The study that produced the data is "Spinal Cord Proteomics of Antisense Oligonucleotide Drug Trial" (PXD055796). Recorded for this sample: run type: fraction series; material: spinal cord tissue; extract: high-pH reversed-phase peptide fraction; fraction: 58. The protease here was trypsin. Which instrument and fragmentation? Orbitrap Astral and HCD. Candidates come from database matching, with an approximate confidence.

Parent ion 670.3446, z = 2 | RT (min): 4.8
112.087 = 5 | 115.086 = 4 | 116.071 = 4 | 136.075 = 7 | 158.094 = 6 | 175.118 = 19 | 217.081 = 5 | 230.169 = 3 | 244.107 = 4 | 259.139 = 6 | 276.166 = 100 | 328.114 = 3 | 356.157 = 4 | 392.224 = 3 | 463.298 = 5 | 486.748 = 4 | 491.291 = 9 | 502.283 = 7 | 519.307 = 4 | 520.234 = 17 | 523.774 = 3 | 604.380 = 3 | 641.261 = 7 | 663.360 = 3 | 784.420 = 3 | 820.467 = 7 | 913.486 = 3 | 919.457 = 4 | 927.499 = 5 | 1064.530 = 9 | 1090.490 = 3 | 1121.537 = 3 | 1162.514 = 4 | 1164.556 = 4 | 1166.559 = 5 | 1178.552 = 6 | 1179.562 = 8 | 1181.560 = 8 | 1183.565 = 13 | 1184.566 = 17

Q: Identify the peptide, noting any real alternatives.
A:
1) [TMTpro]-WLTDEDTR - near certain, 99%

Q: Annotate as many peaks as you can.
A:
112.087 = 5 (R-NH3 immonium) | 115.086 = 4 (?) | 116.071 = 4 (?) | 136.075 = 7 (?) | 158.094 = 6 (y1-NH3) | 175.118 = 19 (y1) | 217.081 = 5 (int. TD) | 230.169 = 3 (?) | 244.107 = 4 (?) | 259.139 = 6 (y2-NH3) | 276.166 = 100 (y2) | 328.114 = 3 (?) | 356.157 = 4 (?) | 392.224 = 3 (?) | 463.298 = 5 (a1) | 486.748 = 4 (?) | 491.291 = 9 (b1) | 502.283 = 7 (?) | 519.307 = 4 (?) | 520.234 = 17 (y4) | 523.774 = 3 (?) | 604.380 = 3 (b2) | 641.261 = 7 (?) | 663.360 = 3 (?) | 784.420 = 3 (?) | 820.467 = 7 (?) | 913.486 = 3 (?) | 919.457 = 4 (?) | 927.499 = 5 (?) | 1064.530 = 9 (b6) | 1090.490 = 3 (?) | 1121.537 = 3 (?) | 1162.514 = 4 (?) | 1164.556 = 4 (?) | 1166.559 = 5 (?) | 1178.552 = 6 (?) | 1179.562 = 8 (?) | 1181.560 = 8 (?) | 1183.565 = 13 (?) | 1184.566 = 17 (?)

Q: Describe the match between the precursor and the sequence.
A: theoretical_mz=670.3443; error=+0.5 ppm.

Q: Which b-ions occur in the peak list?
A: b1, b2 and b6.

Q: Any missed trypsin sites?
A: It has none.